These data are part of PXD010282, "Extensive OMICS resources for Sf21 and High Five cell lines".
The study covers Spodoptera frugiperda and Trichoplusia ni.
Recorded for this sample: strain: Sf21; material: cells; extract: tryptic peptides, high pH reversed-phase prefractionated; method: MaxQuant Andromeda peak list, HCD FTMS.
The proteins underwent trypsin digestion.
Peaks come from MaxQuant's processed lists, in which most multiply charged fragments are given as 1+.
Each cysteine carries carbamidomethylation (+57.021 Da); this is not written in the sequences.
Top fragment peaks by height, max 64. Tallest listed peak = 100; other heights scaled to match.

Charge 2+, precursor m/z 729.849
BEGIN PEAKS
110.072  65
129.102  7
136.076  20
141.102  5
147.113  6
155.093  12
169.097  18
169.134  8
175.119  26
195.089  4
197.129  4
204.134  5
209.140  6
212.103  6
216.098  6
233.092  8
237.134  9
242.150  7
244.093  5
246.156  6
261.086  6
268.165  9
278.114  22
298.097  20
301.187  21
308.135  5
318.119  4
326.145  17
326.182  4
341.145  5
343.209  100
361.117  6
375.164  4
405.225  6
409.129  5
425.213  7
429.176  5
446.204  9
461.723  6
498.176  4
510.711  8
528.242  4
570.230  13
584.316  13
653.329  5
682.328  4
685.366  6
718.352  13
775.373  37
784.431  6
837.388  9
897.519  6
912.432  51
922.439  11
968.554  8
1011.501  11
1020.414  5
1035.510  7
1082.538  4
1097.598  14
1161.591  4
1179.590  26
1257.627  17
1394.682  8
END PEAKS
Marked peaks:
ion	m/z
y1	175.119
y2	246.156
y10	1161.591
b2	298.097
b4	498.176
y6-64	685.366
y7-64	784.431
y8-64	897.519
y9-64	968.554
y10-64	1097.598
y11-64	1257.627
b3-18	409.129
imm H	110.072
Leading candidate: HCEALVLNM(+15.99)EAR
Match confidence: 0.35
Lower-ranked matches: anything else, 0.65